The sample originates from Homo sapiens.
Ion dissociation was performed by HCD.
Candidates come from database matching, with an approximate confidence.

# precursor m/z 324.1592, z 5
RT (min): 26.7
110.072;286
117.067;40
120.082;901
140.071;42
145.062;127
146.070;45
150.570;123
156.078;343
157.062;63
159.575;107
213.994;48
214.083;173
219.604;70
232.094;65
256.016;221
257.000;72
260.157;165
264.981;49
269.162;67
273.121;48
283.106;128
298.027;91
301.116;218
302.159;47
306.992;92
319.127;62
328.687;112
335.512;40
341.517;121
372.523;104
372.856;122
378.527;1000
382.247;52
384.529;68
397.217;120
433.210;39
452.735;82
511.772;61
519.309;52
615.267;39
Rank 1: SGSSFETQHHHLLH
P(correct): 0.99
Chemical formula: C70H101N23O22
Calculated monoisotopic mass: 1615.7492 Da
Precursor mass error: +6.5 ppm
Matched intensity: 55%
Observed mass: 1615.760 Da
Stretches of unproven order: S1-G2, T7-Q8
Peak assignments:
mz,ion
110.072,immonium H
117.067,a(2)
120.082,immonium F
145.062,b(2)
156.078,y(1)
214.083,b(3)-H2O
232.094,b(3)
260.157,y(4)(2+)
269.162,y(2)
301.116,b(4)-H2O
319.127,b(4)
328.687,y(5)(2+)
341.517,y(8)(3+)
382.247,y(3)
384.529,y(9)(3+)
397.217,y(6)(2+)
452.735,y(7)-NH3(2+)
511.772,y(8)(2+)
519.309,y(4)